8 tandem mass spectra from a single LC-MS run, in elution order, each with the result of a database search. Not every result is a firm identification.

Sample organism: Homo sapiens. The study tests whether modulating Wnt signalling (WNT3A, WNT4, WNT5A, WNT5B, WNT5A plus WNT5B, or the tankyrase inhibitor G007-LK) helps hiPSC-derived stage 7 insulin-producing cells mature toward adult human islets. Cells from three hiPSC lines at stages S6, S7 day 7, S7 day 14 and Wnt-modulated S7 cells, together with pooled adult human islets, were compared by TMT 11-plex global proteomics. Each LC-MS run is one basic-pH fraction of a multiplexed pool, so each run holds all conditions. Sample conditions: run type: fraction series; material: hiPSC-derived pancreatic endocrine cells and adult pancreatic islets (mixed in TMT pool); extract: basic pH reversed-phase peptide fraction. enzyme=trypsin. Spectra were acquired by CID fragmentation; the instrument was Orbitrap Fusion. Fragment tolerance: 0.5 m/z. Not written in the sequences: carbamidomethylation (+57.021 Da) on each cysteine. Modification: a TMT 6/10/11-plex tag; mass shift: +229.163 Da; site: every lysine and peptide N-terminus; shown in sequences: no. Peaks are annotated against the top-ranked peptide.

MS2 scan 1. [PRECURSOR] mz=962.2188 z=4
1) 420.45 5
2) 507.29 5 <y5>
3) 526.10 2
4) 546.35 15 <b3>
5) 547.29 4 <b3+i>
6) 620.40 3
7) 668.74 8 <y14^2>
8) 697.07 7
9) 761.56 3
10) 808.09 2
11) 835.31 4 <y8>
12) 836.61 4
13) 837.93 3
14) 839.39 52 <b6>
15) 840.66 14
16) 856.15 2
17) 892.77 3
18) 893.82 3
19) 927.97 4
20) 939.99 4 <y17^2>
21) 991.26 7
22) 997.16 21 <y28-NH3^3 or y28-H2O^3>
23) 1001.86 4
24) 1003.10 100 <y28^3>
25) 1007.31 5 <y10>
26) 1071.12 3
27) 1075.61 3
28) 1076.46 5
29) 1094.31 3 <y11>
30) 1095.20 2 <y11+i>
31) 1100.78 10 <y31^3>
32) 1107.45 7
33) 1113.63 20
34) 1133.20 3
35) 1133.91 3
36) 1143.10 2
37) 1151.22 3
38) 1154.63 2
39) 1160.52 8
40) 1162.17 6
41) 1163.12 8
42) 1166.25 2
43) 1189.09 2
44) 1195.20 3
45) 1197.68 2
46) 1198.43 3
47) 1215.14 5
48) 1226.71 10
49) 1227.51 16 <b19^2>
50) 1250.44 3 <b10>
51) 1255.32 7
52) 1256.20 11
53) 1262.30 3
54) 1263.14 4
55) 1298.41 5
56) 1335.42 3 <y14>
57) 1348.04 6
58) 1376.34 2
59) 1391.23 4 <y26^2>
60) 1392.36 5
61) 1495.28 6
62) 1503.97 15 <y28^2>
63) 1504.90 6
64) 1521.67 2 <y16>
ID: TSQPPVPQGEAEEDSQGKEGPSGSGDSQLSASSR with an M+1 precursor
Estimated probability: 75%
Lower-ranked matches: TSQPPVPQGEAEEDSQ[Deamidated]GKEGPSGSGDSQLSASSR - 25%
The 1 Da shift has two readings: isotope or deamidation.
Observed mass: 3844.846 Da (M+1 peak)

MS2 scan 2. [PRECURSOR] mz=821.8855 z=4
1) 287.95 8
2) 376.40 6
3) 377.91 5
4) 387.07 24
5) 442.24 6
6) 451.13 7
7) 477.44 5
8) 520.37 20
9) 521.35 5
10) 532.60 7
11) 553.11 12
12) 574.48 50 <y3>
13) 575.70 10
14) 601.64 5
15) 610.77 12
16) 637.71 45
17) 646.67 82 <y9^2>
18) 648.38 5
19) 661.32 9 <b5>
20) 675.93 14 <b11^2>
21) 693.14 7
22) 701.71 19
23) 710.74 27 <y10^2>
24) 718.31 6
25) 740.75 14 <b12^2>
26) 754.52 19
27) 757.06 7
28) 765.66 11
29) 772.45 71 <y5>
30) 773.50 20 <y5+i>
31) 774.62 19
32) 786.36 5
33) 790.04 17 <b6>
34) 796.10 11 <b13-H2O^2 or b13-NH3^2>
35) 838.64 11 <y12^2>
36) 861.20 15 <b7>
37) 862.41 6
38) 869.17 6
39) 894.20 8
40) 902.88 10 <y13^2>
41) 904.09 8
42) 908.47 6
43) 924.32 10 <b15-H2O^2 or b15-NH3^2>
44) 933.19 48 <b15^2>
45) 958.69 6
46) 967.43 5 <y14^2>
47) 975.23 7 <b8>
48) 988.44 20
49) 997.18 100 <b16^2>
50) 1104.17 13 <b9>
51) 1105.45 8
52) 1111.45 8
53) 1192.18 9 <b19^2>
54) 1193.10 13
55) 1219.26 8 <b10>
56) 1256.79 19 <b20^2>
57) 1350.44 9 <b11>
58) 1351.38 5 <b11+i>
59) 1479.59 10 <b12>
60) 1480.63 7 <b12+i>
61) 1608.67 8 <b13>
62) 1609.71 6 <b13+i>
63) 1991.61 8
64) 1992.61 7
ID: GSGTEEANEDMEEQQQPMYQPTPTK with an M+1 precursor
Estimated probability: 65%
Lower-ranked matches: GSGTEEAN[Deamidated]EDMEEQQQPMYQPTPTK - 30%
The 1 Da shift has two readings: isotope or deamidation.
Observed mass: 3283.513 Da (M+1 peak)

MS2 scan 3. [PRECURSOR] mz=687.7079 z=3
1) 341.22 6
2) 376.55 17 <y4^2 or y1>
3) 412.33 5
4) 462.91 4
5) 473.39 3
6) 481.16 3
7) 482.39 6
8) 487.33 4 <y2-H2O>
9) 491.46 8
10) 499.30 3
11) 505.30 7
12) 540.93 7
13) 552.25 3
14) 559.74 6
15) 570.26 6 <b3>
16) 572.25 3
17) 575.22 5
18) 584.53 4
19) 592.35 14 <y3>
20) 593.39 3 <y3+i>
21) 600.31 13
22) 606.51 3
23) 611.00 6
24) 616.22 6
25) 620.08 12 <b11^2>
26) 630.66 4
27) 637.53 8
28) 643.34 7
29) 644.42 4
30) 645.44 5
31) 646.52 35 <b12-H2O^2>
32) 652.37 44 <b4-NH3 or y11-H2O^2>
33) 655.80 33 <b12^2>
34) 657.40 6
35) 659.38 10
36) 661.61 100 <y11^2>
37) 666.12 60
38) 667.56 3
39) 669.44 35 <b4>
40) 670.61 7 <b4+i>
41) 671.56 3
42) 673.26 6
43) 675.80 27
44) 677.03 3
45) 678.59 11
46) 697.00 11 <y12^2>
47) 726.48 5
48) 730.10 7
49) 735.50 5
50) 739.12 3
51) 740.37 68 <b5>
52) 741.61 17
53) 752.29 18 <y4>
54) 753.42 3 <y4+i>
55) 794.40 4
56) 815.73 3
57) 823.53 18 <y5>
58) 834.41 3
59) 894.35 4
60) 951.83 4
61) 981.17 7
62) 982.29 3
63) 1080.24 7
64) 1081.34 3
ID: QVLVAPGN[Deamidated]AGTACSEK
Estimated probability: 95%
Theoretical neutral mass: 2060.0978 Da
Intensity explained: 56%
Bonds covered: 6 of 15
Observed mass: 2060.102 Da

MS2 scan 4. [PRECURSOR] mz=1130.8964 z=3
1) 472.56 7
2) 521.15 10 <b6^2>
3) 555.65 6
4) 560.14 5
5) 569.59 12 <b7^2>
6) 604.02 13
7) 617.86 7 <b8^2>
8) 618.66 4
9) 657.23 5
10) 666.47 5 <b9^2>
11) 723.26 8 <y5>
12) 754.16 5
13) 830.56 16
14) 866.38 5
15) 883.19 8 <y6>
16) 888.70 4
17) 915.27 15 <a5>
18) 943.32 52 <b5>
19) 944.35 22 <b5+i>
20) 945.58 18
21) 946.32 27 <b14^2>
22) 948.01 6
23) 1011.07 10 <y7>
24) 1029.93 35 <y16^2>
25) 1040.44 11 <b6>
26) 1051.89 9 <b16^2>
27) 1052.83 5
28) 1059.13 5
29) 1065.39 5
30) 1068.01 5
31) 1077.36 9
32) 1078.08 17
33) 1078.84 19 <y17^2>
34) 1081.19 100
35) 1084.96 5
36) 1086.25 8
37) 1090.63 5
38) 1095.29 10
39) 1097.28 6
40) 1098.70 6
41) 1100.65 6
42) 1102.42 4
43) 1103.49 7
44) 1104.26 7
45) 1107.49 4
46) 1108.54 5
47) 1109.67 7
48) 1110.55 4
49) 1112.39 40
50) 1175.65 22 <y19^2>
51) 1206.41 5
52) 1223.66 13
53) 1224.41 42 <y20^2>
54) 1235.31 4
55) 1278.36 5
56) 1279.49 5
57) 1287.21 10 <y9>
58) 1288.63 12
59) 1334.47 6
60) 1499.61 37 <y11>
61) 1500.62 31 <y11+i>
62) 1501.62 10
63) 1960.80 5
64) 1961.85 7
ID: EGGKLPPPPPPSYDPDYIQCPYCQR with an M+1 precursor
Estimated probability: 99%
Theoretical neutral mass: 3388.6626 Da
Intensity explained: 47%
Bonds covered: 10 of 24
Observed mass: 3389.667 Da (M+1 peak)

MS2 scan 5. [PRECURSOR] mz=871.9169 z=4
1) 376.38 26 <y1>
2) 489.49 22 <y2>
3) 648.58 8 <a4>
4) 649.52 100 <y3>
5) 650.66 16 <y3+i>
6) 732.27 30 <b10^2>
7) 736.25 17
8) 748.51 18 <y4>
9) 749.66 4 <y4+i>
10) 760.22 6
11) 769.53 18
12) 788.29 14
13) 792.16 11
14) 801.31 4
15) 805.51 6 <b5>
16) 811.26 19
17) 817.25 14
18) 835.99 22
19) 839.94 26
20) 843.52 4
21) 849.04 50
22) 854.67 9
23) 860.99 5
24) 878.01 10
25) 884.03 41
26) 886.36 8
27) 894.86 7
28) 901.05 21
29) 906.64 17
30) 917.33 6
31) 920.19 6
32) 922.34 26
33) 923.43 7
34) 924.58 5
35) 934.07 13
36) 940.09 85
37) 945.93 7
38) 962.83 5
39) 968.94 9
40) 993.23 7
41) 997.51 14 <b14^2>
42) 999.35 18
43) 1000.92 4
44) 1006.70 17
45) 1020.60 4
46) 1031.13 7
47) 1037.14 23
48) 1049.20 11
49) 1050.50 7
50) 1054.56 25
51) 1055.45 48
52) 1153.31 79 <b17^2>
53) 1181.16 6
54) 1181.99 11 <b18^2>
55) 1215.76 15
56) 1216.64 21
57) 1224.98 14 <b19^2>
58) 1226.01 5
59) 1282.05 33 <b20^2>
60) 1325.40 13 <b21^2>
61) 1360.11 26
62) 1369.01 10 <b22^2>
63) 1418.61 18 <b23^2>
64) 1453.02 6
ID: VSPYEDEPCRPCNCDPVGSLSSVCIK with an M+1 precursor
Estimated probability: 85%
Lower-ranked matches: VSPYEDEPCRPCN[Deamidated]CDPVGSLSSVCIK - 10%
The 1 Da shift has two readings: isotope or deamidation.
Theoretical neutral mass: 3482.6344 Da
Intensity explained: 36%
Bonds covered: 12 of 25
Observed mass: 3483.638 Da (M+1 peak)

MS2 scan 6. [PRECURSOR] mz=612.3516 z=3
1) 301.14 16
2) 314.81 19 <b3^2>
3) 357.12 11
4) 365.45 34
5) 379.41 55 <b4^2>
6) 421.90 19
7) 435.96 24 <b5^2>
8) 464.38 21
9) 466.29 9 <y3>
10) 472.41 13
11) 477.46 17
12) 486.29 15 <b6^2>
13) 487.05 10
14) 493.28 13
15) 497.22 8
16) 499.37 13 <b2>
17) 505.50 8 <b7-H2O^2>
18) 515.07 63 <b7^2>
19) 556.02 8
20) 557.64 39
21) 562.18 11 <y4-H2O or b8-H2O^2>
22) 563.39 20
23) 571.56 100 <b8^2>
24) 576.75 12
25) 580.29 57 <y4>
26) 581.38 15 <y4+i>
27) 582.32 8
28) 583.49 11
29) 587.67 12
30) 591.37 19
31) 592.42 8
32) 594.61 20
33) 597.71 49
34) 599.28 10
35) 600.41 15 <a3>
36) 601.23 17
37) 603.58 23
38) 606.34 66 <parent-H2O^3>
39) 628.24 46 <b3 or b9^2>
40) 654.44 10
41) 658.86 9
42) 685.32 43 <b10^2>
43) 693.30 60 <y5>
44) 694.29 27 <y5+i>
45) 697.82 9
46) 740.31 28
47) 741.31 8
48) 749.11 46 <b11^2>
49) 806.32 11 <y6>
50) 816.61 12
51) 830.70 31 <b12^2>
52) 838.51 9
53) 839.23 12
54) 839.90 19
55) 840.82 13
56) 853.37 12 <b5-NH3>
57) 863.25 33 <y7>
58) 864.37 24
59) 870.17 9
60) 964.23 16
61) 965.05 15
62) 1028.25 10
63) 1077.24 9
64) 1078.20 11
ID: RIEELTGLLNQYR with an M+1 precursor
Estimated probability: 99%
Theoretical neutral mass: 1833.0311 Da
Intensity explained: 55%
Bonds covered: 11 of 12
Observed mass: 1834.033 Da (M+1 peak)

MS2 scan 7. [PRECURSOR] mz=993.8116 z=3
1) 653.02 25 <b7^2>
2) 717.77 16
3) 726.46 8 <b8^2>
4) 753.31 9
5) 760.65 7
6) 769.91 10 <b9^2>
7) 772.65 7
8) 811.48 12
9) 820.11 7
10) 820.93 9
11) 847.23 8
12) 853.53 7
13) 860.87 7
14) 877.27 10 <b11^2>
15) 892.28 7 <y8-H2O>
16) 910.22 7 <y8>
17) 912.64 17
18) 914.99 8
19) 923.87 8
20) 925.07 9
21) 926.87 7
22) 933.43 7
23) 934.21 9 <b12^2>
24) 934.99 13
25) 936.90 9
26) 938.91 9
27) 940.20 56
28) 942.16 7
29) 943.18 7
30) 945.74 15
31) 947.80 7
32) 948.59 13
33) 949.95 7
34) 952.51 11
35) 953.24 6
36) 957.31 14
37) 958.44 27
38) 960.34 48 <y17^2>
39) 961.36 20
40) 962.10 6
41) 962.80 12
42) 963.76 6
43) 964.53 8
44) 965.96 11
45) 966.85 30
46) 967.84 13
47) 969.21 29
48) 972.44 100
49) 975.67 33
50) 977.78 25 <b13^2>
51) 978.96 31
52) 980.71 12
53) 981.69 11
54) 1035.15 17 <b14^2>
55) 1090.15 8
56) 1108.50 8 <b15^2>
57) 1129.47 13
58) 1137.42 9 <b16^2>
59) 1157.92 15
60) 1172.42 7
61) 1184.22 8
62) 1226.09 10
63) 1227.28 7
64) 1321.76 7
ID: KLWSSEDFSTLNSDM[Oxidation]GAGCWGR with an M+1 precursor
Estimated probability: 99%
Theoretical neutral mass: 2977.4104 Da
Intensity explained: 20%
Bonds covered: 10 of 21
Observed mass: 2978.413 Da (M+1 peak)

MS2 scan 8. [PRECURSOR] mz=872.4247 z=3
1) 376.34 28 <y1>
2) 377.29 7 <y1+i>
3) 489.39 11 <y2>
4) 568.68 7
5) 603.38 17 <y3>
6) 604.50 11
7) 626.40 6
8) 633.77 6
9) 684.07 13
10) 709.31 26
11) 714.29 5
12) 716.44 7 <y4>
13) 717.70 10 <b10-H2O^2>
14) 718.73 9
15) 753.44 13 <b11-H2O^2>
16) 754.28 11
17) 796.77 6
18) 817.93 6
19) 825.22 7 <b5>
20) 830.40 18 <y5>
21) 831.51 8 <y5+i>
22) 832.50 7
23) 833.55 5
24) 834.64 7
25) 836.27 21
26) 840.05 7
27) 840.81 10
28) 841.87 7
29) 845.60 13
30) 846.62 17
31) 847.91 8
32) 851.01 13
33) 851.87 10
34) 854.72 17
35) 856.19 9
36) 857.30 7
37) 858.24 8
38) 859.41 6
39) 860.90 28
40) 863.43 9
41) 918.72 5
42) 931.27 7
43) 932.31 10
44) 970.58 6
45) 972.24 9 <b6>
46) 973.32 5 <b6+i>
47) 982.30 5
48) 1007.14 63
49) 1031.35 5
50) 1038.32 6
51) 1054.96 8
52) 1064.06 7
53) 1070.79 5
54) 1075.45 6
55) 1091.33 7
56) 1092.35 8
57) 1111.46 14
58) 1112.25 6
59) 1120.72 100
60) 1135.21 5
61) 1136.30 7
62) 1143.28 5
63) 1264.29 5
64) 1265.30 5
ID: EYGMDFYETSACTNLNIK with an M+1 precursor
Estimated probability: 65%
Lower-ranked matches: EYGMDFYETSACTN[Deamidated]LNIK - 20%
The 1 Da shift has two readings: isotope or deamidation.
Observed mass: 2614.252 Da (M+1 peak)